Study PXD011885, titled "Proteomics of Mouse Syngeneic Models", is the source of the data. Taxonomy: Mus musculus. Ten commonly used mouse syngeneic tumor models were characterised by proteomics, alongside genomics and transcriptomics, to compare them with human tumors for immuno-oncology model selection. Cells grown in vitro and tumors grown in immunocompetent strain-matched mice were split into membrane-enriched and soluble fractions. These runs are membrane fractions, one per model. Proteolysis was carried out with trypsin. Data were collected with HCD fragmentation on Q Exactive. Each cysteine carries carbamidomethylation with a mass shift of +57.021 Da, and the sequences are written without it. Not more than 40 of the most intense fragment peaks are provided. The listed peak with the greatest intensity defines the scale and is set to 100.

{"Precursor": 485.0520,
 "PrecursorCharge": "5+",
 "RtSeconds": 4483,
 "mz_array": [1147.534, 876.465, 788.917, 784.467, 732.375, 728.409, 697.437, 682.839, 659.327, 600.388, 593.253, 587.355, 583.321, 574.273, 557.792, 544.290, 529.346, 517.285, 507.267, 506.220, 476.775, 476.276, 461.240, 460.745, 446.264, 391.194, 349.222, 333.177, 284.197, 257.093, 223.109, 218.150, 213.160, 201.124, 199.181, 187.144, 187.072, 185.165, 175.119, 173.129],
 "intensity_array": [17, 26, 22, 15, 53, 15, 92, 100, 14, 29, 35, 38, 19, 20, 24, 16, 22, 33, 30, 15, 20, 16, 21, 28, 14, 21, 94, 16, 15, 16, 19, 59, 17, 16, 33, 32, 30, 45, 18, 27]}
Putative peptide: ADAQGSTTLLVSYTHGHVHLDAK
Certainty: confident, 99%
Monoisotopic mass: 2420.2084 Da; Error: +6.3 ppm; Matched intensity: 36%; Bond coverage: 11 of 22; Measured neutral mass: 2420.224 Da
Peak annotations: y2+ at 218.150, y3+ at 333.177, y4+ at 446.264, y5+ at 583.321, y8+ at 876.465, y9++ at 507.267, y10++ at 557.792, y12++ at 682.839, y13++ at 732.375, y14++ at 788.917, b2+ at 187.072, b19+++ at 659.327, y2-NH3+ at 201.124